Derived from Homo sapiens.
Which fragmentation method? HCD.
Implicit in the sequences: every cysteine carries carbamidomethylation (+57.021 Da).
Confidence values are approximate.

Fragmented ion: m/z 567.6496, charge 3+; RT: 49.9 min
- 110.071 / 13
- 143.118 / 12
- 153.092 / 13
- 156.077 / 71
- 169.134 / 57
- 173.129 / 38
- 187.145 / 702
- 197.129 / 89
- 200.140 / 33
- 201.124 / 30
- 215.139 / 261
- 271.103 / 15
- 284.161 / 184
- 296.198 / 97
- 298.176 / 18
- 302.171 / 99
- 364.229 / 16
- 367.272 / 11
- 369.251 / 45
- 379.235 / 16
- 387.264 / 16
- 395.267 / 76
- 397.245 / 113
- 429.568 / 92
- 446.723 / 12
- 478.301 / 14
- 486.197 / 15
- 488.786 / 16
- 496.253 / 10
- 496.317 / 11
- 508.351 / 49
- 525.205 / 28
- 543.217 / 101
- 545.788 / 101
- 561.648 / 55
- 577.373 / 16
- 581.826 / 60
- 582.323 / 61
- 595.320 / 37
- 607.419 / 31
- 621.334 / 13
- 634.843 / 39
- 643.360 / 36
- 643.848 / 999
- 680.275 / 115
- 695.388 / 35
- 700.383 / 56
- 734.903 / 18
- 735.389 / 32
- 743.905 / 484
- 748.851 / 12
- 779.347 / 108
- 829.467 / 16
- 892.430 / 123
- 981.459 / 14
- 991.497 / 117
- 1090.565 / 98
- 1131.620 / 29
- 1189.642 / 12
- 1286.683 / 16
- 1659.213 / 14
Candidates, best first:
- TLSLPVVVIVHGSQDH, 0.99
Mods: none
Mass error: +0.7 ppm
Intensity explained: 87%
Observed mass: 1699.927 Da
Order not shown by the fragments: T1-L2, S13-Q14
Peak assignments: 156.077: y1 | 271.103: y2 | 486.197: y4 | 543.217: y5 | 680.275: y6 | 779.347: y7 | 892.430: y8 | 446.723: y8(2+) | 991.497: y9 | 496.253: y9(2+) | 1090.565: y10 | 545.788: y10(2+) | 1189.642: y11 | 595.320: y11(2+) | 1286.683: y12 | 643.848: y12(2+) | 700.383: y13(2+) | 743.905: y14(2+) | 215.139: b2 | 302.171: b3 | 525.205: y5-H2O | 634.843: y12-H2O(2+) | 734.903: y14-H2O(2+) | 735.389: y14-NH3(2+) | 197.129: b2-H2O | 284.161: b3-H2O | 397.245: b4-H2O | 187.145: a2 | 561.648: precursor-H2O(3+) | 173.129: LS-CO internal | 201.124: LS internal | 296.198: PVV internal | 298.176: SLP internal | 395.267: PVVV internal | 508.351: PVVVI internal | 607.419: PVVVIV internal | 110.071: immonium H